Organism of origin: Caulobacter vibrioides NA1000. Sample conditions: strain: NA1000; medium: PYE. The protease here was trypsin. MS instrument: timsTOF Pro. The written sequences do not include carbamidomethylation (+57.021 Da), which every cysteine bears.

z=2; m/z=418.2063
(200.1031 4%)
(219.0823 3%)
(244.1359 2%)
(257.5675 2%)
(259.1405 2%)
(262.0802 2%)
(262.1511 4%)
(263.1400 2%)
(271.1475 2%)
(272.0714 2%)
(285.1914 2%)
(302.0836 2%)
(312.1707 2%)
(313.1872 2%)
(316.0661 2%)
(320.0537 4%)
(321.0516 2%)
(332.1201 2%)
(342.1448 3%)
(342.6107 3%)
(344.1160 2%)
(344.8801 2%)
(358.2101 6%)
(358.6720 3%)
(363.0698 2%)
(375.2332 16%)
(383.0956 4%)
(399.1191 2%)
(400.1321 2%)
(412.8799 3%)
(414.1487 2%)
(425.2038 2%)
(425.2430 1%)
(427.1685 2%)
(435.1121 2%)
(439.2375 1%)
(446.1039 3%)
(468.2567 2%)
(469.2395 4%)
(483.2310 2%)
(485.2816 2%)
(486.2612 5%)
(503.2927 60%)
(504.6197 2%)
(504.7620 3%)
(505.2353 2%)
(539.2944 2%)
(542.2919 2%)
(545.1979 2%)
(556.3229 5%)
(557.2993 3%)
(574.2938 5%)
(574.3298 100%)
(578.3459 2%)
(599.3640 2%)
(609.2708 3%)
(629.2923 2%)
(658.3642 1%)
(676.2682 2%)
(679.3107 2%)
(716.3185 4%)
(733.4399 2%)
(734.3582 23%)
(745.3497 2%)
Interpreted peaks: int AQ 200.10 | y2-H2O+ 244.14 | y2+ 262.15 | int AQI 313.19 | y3-NH3+ 358.21 | y3+ 375.23 | y4-H2O+ 485.28 | y4-NH3+ 486.26 | y4+ 503.29 | y5-H2O+ 556.32 | y5-NH3+ 557.30 | y5+ 574.33 | y6+ 734.36
Call: TCAQISR
Estimated confidence: 0.99
Modified residues: only the fixed ones | Elemental formula: C32H58N12O12S | Monoisotopic mass: 834.4018 Da | Precursor error: -4.5 ppm | Share of listed intensity explained: 66% | Cleavages seen: 5 of 6 | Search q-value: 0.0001 | Protein match: Fructose-1,6-bisphosphatase class 1 (fbp, Q9A8G9) | Precursor neutral mass: 834.398 Da | Specificity: one end was not made by the enzyme | Order not fixed by the main ion series: S6-R7